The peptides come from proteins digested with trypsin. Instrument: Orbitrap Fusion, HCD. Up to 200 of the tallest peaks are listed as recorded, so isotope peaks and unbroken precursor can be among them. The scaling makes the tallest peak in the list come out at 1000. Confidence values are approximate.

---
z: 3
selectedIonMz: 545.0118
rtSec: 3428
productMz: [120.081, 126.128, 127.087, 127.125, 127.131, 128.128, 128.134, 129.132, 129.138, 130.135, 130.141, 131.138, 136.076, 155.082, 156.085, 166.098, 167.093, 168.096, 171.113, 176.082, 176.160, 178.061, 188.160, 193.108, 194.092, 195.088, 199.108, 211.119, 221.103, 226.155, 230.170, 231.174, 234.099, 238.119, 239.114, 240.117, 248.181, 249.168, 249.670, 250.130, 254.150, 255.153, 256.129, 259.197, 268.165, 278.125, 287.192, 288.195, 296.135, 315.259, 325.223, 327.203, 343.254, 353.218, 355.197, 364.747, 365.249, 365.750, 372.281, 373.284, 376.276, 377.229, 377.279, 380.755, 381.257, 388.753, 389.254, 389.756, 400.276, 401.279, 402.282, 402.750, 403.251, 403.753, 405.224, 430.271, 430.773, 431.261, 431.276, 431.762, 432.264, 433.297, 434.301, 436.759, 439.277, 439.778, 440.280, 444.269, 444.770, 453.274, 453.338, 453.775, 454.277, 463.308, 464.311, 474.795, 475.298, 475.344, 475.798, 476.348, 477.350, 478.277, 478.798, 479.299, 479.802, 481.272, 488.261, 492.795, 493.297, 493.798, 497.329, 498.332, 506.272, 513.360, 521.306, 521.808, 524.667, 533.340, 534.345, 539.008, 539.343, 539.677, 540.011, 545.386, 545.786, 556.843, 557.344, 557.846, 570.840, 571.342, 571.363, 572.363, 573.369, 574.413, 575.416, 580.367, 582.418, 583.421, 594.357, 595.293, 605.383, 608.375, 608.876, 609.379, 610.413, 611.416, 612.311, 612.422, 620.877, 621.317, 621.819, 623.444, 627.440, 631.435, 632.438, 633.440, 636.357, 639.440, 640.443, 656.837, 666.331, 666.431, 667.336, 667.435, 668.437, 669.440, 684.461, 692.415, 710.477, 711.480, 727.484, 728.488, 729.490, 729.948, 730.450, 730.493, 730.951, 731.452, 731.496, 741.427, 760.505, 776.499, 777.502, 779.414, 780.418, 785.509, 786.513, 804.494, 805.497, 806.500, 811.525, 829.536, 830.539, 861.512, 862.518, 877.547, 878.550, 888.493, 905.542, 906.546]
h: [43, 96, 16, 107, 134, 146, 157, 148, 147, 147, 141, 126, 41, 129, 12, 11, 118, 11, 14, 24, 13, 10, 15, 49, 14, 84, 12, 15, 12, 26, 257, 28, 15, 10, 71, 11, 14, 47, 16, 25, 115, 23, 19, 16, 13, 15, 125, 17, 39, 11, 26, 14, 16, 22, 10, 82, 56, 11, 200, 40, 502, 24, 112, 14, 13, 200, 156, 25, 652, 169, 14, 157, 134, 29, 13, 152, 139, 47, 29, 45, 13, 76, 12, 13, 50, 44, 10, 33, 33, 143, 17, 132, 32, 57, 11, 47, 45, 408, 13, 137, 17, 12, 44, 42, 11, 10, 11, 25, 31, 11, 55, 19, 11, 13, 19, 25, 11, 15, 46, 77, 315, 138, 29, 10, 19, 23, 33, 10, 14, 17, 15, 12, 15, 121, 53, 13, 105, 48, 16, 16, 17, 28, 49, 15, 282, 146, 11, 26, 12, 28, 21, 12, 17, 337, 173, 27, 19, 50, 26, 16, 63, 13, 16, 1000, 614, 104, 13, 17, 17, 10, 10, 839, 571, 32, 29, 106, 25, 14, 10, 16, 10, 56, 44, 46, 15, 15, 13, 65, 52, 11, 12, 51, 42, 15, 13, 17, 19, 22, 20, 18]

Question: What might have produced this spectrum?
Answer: {"[TMT6plex]-GIPLGHTPGVVK[TMT6plex]": "99%"}

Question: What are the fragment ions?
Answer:
376.28 → y1
475.34 → y2
574.41 → y3
631.44 → y4
728.49 → y5
364.75 → y5++
829.54 → y6
287.19 → b1
400.28 → b2
497.33 → b3
610.41 → b4
667.44 → b5
804.49 → b6
402.75 → b6++
905.54 → b7
453.27 → b7++
811.53 → y6-H2O
474.80 → y7-H2O++
608.38 → y10-H2O++
444.27 → b7-H2O++
492.80 → b8-H2O++
521.31 → b9-H2O++
570.84 → b10-H2O++
259.20 → a1
372.28 → a2
582.42 → a4
639.44 → a5
776.50 → a6
877.55 → a7
539.01 → prec-H2O+++
127.09 → int. PG-CO
155.08 → int. PG
167.09 → int. GH-CO
171.11 → int. LG
195.09 → int. GH
199.11 → int. TP
211.12 → int. HT-CO
221.10 → int. HT-H2O
238.12 → int. TPG-H2O
239.11 → int. HT
254.15 → int. PGV
256.13 → int. TPG
268.17 → int. PLG
278.13 → int. GHT-H2O
296.14 → int. GHT
353.22 → int. PGVV
355.20 → int. TPGV
405.22 → int. PLGH
506.27 → int. PLGHT
230.17 → cleaved tag
126.13 → tag reporter
127.13 → tag reporter
127.13 → tag reporter
128.13 → tag reporter
128.13 → tag reporter
129.13 → tag reporter
129.14 → tag reporter
130.14 → tag reporter
130.14 → tag reporter
131.14 → tag reporter
156.09 → int. PG 13C
168.10 → int. GH-CO 13C
231.17 → cleaved tag 13C
240.12 → int. HT 13C
255.15 → int. PGV 13C
288.20 → b1 13C
365.25 → y5++ 13C
365.75 → y5++ 13C2
373.28 → a2 13C
377.28 → y1 13C
401.28 → b2 13C
402.28 → b2 13C2
403.25 → b6++ 13C
403.75 → b6++ 13C2
444.77 → b7-H2O++ 13C
453.78 → b7++ 13C
454.28 → b7++ 13C2
475.30 → y7-H2O++ 13C
475.80 → y7-H2O++ 13C2
476.35 → y2 13C
477.35 → y2 13C2
498.33 → b3 13C
571.34 → b10-H2O++ 13C
575.42 → y3 13C
583.42 → a4 13C
611.42 → b4 13C
612.42 → b4 13C2
632.44 → y4 13C
633.44 → y4 13C2
640.44 → a5 13C
668.44 → b5 13C
669.44 → b5 13C2
729.49 → y5 13C
730.49 → y5 13C2
731.50 → y5 13C3
777.50 → a6 13C
805.50 → b6 13C
806.50 → b6 13C2
830.54 → y6 13C
878.55 → a7 13C
906.55 → b7 13C

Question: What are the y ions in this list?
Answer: y1, y2, y3, y4, y5 and y6.